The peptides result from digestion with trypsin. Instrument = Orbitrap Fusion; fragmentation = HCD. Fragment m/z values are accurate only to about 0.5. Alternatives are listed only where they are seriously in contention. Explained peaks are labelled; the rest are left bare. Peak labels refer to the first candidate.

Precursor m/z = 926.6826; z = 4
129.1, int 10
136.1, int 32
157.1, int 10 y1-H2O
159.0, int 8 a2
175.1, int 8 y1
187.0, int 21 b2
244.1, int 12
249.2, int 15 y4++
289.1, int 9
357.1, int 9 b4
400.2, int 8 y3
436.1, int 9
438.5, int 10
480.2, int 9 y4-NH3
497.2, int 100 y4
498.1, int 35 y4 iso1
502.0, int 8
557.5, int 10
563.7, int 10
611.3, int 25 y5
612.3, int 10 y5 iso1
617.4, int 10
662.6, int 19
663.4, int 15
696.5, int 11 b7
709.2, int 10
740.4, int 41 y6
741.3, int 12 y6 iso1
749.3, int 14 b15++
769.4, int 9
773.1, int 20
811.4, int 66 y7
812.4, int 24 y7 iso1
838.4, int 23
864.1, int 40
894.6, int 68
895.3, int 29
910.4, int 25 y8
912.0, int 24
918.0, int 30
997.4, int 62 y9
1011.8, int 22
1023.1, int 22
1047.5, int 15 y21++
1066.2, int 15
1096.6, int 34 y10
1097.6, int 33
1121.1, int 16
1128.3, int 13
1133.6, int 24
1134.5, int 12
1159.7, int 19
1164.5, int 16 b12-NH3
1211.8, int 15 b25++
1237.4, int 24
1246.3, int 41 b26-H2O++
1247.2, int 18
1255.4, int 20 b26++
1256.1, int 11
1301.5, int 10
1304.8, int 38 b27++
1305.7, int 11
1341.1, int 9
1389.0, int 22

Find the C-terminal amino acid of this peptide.
It is arginine (R).

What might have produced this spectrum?
SVVAKPNSSHSSDSNNSSNSSSSSSSVVSVAENPPQR, 99%

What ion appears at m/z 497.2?
At m/z 497.2: y4, corresponding to the last 4 residues (PPQR), charge 1+.

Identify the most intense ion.
m/z 497.2 = y4; the last 4 residues (PPQR), charge 1+.

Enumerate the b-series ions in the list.
b2, b4, b7, b15, b25, b26 and b27.

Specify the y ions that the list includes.
y1, y3, y4, y5, y6, y7, y8, y9, y10 and y21.